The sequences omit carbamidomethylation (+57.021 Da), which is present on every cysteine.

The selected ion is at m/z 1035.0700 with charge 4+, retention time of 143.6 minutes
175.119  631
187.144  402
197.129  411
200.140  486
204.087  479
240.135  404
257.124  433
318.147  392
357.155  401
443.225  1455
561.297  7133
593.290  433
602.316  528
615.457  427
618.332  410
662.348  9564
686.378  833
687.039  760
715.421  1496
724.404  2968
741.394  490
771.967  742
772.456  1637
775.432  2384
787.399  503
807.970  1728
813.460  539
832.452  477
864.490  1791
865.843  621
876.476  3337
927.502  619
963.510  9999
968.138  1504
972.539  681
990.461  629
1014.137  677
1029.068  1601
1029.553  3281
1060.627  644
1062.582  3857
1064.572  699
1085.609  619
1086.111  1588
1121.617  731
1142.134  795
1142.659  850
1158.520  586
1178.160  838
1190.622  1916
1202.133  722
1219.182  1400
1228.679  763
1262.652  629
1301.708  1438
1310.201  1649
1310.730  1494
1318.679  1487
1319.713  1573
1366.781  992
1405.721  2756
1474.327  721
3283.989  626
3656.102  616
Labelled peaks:
963.510,y9
662.348,y6
561.297,y5
1062.582,y10
876.476,y8
1029.553,b19²⁺
724.404,b20³⁺
1405.721,y14
775.432,y7
1190.622,y11
864.490,b16²⁺
1310.201,b24²⁺
1086.111,b20²⁺
715.421,b13²⁺
1318.679,y13
443.225,b4
1301.708,b24-NH3²⁺
1142.659,b21²⁺
1178.160,b22²⁺
1228.679,b23²⁺
771.967,b14²⁺
1121.617,b32³⁺
1474.327,b28²⁺
972.539,b18²⁺
175.119,y1
1262.652,y24²⁺
927.502,y18²⁺
602.316,b11²⁺
200.140,b2
832.452,y16-H2O²⁺
257.124,int GAQ
197.129,int PV
First choice: AKNEPVDRPPVLLIANSQ(deam)NILATYLSGAQVSTITPTSTR
Assignment confidence: medium, 65%
Next best: AKNEPVDRPPVLLIANSQN(deam)ILATYLSGAQVSTITPTSTR (very low, 15%); AKNEPVDRPPVLLIAN(deam)SQNILATYLSGAQVSTITPTSTR (very low, 5%)
Same sequence; the site is what is uncertain.
Observed mass: 4136.251 Da

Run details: The sample derives from Homo sapiens. Conditions of this sample: material: monocyte culture supernatant (secretome); method: SDS-PAGE in-gel digest, nanoLC-MS/MS Q Exactive HCD, label-free. The protease used was trypsin. For these spectra the fragmentation method was HCD.